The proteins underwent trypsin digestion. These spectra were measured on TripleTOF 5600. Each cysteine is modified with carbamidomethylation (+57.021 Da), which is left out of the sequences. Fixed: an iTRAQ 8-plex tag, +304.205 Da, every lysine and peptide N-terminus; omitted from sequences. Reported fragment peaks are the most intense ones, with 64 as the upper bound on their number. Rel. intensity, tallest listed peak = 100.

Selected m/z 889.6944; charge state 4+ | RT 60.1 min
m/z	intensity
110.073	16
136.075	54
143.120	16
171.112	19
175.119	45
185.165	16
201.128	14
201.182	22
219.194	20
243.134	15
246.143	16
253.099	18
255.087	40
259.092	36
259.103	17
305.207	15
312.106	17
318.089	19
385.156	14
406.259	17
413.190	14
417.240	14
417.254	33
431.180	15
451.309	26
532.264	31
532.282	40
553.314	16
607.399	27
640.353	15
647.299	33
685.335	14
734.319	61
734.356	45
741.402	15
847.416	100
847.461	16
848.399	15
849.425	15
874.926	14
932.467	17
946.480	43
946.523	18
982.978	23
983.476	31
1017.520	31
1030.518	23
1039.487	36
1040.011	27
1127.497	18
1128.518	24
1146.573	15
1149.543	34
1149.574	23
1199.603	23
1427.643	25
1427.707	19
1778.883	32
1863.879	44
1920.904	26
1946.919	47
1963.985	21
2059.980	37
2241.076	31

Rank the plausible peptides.
TFSTEEEALDLAHDTIYGLGAAVISN[+0.9840]DLER [confident, 98%]

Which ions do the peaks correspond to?
immonium H: 110.073
immonium Y: 136.075
internal-GL: 171.112
y1: 175.119
internal-LE: 243.134
internal-EE: 259.092
internal-SN[+0.9840]D: 318.089
b1: 406.259
y3: 417.240
y4: 532.264
b3: 640.353
y5: 647.299
y6: 734.319
b4: 741.402
y7: 847.416
b13^2: 874.926
b14^2: 932.467
y8: 946.480
b15^2: 982.978
b15^2 isotope: 983.476
y9: 1017.520
b16-18^2: 1030.518
b7: 1128.518
b18^2: 1149.543
b10: 1427.707
b14: 1863.879
b15-18: 1946.919
b16-18: 2059.980
b17: 2241.076

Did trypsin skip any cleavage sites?
None.

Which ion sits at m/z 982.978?
The peak at m/z 982.978 is assigned to b15^2, which represents the first 15 residues (TFSTEEEALDLAHDT), charge 2+.

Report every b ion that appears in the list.
b1, b3, b4, b7, b10, b13, b14, b15, b17 and b18.